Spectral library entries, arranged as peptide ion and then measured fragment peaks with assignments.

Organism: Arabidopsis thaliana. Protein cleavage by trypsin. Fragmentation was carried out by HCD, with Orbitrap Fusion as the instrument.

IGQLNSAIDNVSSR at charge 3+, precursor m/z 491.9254
101.071 9 immonium Q
110.071 5
120.081 5
136.075 5
158.092 7 y1-NH3
175.119 29 y1
181.621 5
186.087 11 internal GQ
187.144 13
201.123 7 internal ID-CO
202.083 6 internal NS
215.138 5
228.135 6 internal LN
229.118 7 internal ID
230.077 15 internal DN
245.125 7 y2-NH3
254.151 6
262.151 11 y2
273.122 7 internal NSA
298.164 14
299.172 27 b3
307.167 8
310.150 5
329.145 5 internal DNV
332.157 9 y3-NH3
349.183 91 y3
351.169 5
356.193 6 internal QLN
369.177 6
373.220 21
377.257 5
377.763 12
384.258 5
413.215 5 internal GQLN
448.252 31 y4
488.249 10
509.261 5
515.256 7
526.298 6 b5
545.272 10 y5-NH3
562.296 56 y5
578.298 7
595.319 7 b6-H2O
596.312 10
607.362 9
608.354 7
613.329 10 b6
639.353 5
642.286 6
649.332 7
659.316 5 y6-H2O
660.297 28 y6-NH3
666.361 7 b7-H2O
667.344 14 b7-NH3
677.322 100 y6
684.369 12 b7
688.293 10
714.288 6
717.362 5
755.377 5
768.400 8
773.382 12 y7-NH3
790.407 39 y7
948.470 5 y9
Match confidence: 99%

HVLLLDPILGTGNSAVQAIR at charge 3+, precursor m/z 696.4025
110.071 10 immonium H
129.102 7
130.065 6
130.086 7
133.085 16
136.075 7
147.112 12
175.118 17 y1
181.620 6
183.149 14
201.123 7
209.139 15 a2
237.134 25 b2
246.123 8
247.107 22
260.197 11
264.134 19
275.102 9
292.128 6
315.131 6
332.208 8 b3-H2O
350.219 11 b3
359.240 11 y3
373.282 10
389.146 8
390.132 12
394.737 31 b7^2
444.318 13
463.302 20 b4
487.298 22 y4
576.387 19 b5
585.328 6
586.367 24 y5
628.438 9
629.442 10
657.403 20 y6
673.404 14 b6-H2O
687.379 50
691.413 100 b6
744.437 20 y7
757.479 8
758.484 9
788.466 18 b7
817.347 9
858.478 20 y8
871.525 18
872.527 34
898.479 8 y9-NH3
901.549 50 b8
915.500 38 y9
930.438 7
985.608 8
1001.477 12
1014.637 8 b9
1016.548 15 y10
1055.557 16 y11-H2O
1056.553 18 y11-H2O isotope
1073.568 62 y11
1100.638 24
1114.560 11
1168.639 13 y12-H2O
1169.640 13 y12-H2O isotope
1186.649 28 y12
1263.667 7
Match confidence: 99%

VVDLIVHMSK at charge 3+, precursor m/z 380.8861
84.081 11 immonium K-NH3
86.096 75 immonium L/I
88.039 2 immonium D
110.071 32 immonium H
129.102 10 y1-H2O
130.086 7 y1-NH3
141.102 5
147.113 10 y1
156.102 4
166.061 6
169.097 8
171.149 63 a2
183.113 7
185.165 6
187.108 10 internal VD-CO
193.108 13
199.144 9 b2
199.181 12 internal LI-CO
201.124 100 internal DL-CO
209.140 6 internal VH-CO
215.103 16 internal VD
216.135 3 y2-H2O
220.108 6
227.176 4 internal LI
229.118 27 internal DL
234.145 14 y2
237.135 30 internal VH
241.112 7 internal HM-CO
251.626 5 y4^2
265.130 3
269.107 36 internal HM
301.160 3 y5^2
308.118 4
314.172 5 b3
328.187 8 internal VDL
332.208 3
338.128 4 internal HMS-H2O
342.202 9 internal DLI
347.176 3 y3-H2O
350.219 32 internal IVH
356.139 8 internal HMS
357.702 3 y6^2
365.186 32 y3
368.176 24 internal VHM
374.150 4
384.133 3
396.171 2
441.271 3 internal VDLI
453.265 3
455.208 5 internal VHMS
463.303 4 internal LIVH
481.259 7 internal IVHM
484.234 10 y4-H2O
502.245 46 y4
568.290 4
578.330 7
583.303 4 y5-H2O
594.346 3
601.313 40 y5
696.386 2 y6-H2O
709.371 3
714.396 24 y6
827.479 5 y7
942.506 7 y8
Match confidence: 99%

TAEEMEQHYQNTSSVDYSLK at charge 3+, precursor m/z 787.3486
110.071 11 immonium H
116.760 7
120.151 9
136.076 12 immonium Y
145.097 100 a2
147.113 10 y1
173.092 89 b2
181.628 61
201.087 13 internal AE
211.945 10
231.099 14 internal EE-CO
259.092 19 internal EE
260.196 10 y2
281.212 11
302.135 21 b3
319.984 11
347.230 30 y3
418.262 12
431.177 11 b4
510.298 29 y4
511.293 15
558.238 12
625.309 22 y5
718.296 13
771.355 17 y13^2
811.426 18 y7
826.398 17 y14-H2O^2
891.413 18 y15-NH3^2
898.457 28 y8
965.416 18
965.940 32
1021.458 25 y17-NH3^2
1030.462 14
1085.949 20 y18-NH3^2
1086.469 20
1094.493 17 y18^2
1094.975 47
1113.544 23 y10
1404.653 18 y12
Match confidence: 99%